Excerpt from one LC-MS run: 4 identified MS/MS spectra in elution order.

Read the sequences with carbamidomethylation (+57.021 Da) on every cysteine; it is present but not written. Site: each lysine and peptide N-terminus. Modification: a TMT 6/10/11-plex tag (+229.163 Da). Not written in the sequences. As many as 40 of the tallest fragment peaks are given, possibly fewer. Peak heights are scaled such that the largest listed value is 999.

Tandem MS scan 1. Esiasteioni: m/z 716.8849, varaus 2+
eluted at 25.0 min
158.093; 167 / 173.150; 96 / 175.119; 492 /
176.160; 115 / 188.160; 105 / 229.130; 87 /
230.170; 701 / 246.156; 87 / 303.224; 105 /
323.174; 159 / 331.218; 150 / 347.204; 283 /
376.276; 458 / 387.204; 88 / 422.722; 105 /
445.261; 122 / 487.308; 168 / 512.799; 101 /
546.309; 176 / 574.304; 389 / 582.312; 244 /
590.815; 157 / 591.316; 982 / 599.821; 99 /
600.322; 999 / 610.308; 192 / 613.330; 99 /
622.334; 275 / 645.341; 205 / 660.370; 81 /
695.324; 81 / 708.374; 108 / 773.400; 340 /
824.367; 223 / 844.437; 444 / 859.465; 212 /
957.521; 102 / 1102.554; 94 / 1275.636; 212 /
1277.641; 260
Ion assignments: {"y1 +R": 175.12, "y2 +A": 246.16, "y3 +T": 347.20, "y6 +AIE": 660.37, "y8 +AQ": 859.47, "y10 +NE": 1102.55, "b1 +T": 331.22, "b2 +N": 445.26, "b3 +E": 574.30, "b4 +A": 645.34, "b5 +Q": 773.40, "b6 +A": 844.44, "b7 +I": 957.52, "y1-NH3": 158.09, "y2-NH3": 229.13, "a1": 303.22, "a3": 546.31, "prec-NH3^2+": 708.37, "tag ion": 230.17}
Suggested sequence: TNEAQAIETAR (0.99)
Monoisotopic mass: 1431.7521 Da
Matched intensity: 45%
Cleavages seen: 10 of 10
Neutral mass: 1431.755 Da

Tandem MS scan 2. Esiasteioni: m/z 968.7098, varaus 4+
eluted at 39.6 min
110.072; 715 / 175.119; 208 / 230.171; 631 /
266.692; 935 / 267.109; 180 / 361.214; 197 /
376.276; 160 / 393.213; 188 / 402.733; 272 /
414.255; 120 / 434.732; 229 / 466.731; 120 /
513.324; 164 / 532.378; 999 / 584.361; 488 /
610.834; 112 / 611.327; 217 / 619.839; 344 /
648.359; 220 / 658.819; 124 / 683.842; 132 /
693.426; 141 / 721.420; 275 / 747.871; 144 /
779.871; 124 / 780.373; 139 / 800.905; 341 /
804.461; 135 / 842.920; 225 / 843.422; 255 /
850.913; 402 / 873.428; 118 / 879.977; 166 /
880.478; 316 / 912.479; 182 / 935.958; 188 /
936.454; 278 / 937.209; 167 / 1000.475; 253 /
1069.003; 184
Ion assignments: {"y1 +R": 175.12, "y2 +K": 532.38, "y2^2+": 266.69, "y9^2+": 619.84, "y13^2+": 842.92, "y15^2+ +AD": 935.96, "y16^2+ +E": 1000.48, "y17^2+ +H": 1069.00, "b4": 648.36, "b5^2+ +H": 393.21, "b6^2+ +M(ox)": 466.73, "y9-H2O^2+": 610.83, "y9-NH3^2+": 611.33, "b2-CH4SO": 414.26, "b3-CH4SO": 513.32, "b4-CH4SO": 584.36, "b5-CH4SO": 721.42, "int(HE)": 267.11, "imm H": 110.07, "tag ion": 230.17, "y13^2+ M+1": 843.42, "y15^2+ M+1": 936.45}
Suggested sequence: M(ox)TVAHM(ox)WFDNQIHEADTTEDQSGATFDKR (0.90)
Monoisotopic mass: 3870.7983 Da
Matched intensity: 68%
Cleavages seen: 10 of 28
Neutral mass: 3870.810 Da

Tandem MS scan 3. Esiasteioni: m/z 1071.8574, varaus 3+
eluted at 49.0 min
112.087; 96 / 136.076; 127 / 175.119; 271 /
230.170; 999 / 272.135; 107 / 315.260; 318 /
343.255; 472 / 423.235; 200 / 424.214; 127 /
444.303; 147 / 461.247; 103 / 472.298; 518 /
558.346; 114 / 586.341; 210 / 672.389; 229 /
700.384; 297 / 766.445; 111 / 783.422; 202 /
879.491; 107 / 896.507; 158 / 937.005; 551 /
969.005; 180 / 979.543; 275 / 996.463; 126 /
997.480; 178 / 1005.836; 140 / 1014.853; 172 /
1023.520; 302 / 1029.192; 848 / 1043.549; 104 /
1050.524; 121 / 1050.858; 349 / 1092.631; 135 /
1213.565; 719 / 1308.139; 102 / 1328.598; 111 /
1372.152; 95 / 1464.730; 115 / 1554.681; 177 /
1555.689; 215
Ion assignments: {"y1 +R": 175.12, "y4 +ATN": 461.25, "y11": 1213.57, "y12 +D": 1328.60, "y14 +PE": 1554.68, "y18^2+": 997.48, "b1 +L": 343.26, "b2 +E": 472.30, "b3 +N": 586.34, "b4 +N": 700.38, "y2-NH3": 272.14, "b5-CH4SO": 783.42, "b6-CH4SO": 896.51, "a1": 315.26, "a2": 444.30, "a3": 558.35, "a4": 672.39, "prec-CH4SO^3+": 1050.52, "imm R-NH3": 112.09, "imm Y": 136.08, "tag ion": 230.17, "prec-CH4SO^3+ M+1": 1050.86, "y14 M+1": 1555.69}
Suggested sequence: LENNM(ox)LM(ox)LPSVRPEDAGTYVCTATNR (0.90)
Monoisotopic mass: 3212.5467 Da
Matched intensity: 63%
Cleavages seen: 10 of 25
Neutral mass: 3212.550 Da

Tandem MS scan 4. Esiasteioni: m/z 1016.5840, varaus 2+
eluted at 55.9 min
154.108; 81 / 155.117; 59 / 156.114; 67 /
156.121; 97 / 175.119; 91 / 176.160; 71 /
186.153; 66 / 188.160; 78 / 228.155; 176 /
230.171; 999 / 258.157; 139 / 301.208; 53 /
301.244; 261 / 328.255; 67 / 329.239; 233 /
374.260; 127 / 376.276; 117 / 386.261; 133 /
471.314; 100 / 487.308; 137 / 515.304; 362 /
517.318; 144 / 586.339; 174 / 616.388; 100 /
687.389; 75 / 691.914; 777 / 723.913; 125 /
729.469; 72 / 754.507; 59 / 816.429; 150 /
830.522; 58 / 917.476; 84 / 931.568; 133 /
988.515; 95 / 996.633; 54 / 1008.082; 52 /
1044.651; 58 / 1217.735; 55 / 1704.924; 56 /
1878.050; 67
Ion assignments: {"y1 +K": 376.28, "b1 +A": 301.21, "b3 +GL": 471.31, "b6 +LGL": 754.51, "b8 +LE": 996.63, "y2-H2O": 487.31, "tag ion": 230.17}
Suggested sequence: AGLLGLLEEMRDEK (0.90)
Monoisotopic mass: 2031.1440 Da
Matched intensity: 26%
Cleavages seen: 5 of 13
Neutral mass: 2031.153 Da

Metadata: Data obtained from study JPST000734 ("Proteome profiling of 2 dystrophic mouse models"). Sample organism: Mus musculus. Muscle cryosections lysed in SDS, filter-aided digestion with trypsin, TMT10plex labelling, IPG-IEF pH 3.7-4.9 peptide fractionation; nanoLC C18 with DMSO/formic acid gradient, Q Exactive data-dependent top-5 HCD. Experimental condition: strain: C57BL/6 background; material: tibialis anterior muscle; health: mixed: healthy and Duchenne muscular dystrophy models; multiplexed genotypes: wild type, mdx, mdx52 (3 mice each); fraction: IEF fraction 49. Digestion of the proteins employed trypsin. Mass spectrometer Q Exactive, fragmentation HCD.